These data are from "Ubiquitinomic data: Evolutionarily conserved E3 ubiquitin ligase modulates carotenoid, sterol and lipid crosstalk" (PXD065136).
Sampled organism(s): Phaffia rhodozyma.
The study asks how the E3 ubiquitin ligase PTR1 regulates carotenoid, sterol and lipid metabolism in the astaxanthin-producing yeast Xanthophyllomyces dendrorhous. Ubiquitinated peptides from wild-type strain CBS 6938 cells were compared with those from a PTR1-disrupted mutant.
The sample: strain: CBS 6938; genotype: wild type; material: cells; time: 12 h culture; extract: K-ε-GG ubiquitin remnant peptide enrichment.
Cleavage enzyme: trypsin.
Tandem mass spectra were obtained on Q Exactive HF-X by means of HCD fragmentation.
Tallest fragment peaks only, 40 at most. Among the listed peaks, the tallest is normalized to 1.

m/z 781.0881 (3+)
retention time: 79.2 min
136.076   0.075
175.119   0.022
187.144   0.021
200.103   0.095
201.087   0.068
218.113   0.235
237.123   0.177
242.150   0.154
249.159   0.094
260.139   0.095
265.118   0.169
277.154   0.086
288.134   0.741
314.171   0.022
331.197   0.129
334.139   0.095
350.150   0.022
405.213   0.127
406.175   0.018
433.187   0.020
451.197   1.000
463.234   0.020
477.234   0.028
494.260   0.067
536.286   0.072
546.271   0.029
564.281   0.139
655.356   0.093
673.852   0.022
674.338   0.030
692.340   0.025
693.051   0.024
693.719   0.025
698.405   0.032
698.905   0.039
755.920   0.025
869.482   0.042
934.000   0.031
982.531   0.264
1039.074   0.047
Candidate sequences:
  TYLPENLDEK(gg)ELIQRPLR: very likely
Molecular formula: C103H169N29O33 | Precursor mass error: -0.5 ppm | Bond coverage: 7 of 17 | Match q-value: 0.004 | Neutral mass: 2340.242 Da | Order taken from the database: T1-Y2, N6-L7, E9-L17
Fragment annotation:
  175.119 y1
  698.405 y10²⁺
  755.920 y11²⁺
  869.482 y13²⁺
  934.000 y14²⁺
  982.531 y15²⁺
  655.356 y15³⁺
  1039.074 y16²⁺
  693.051 y16³⁺
  265.118 b2
  237.123 a2
  136.076 imm. Y
  698.905 y10²⁺ M+1